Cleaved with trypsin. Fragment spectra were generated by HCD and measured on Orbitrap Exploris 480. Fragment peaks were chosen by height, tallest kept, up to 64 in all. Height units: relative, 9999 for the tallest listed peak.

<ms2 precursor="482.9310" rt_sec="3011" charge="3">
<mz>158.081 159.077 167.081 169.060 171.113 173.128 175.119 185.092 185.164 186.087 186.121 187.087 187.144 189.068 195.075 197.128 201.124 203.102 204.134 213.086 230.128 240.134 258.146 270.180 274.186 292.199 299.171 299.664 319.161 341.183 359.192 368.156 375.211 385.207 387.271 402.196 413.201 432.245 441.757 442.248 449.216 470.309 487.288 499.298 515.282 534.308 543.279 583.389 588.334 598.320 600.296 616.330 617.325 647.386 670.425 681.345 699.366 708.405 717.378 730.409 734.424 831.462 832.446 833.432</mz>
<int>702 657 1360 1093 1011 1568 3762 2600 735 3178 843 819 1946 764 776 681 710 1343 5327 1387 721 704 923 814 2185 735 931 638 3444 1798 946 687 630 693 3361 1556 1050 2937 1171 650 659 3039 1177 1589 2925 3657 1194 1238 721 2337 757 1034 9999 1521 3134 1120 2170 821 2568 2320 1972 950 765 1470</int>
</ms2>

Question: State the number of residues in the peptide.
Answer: Number of residues: 14.

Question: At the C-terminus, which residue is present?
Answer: K (lysine).

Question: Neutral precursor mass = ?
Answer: 1445.771 Da, calculated as (m/z − 1.00728) × 3.

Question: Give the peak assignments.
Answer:
ion	m/z
y6	617.325
y2	204.134
y3	319.161
y4	432.245
b5	515.282
b7	717.378
b6-H2O	598.320
y7	730.409
b7-H2O	699.366
b4	402.196
y5-NH3	543.279
a5	487.288
b6	616.330
y8	831.462
b7++	359.192
internal-LGQ	299.171
b2	258.146
y6-NH3	600.296
a6	588.334
b2-H2O	240.134
b6-H2O++	299.664

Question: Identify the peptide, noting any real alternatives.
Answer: KESGITTLGQLDGK
Estimated confidence: 99%

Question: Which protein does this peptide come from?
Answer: Amino-acid-binding periplasmic abc transporter protein (Rmet_0690, Q1LQK0), residues 135 to 148.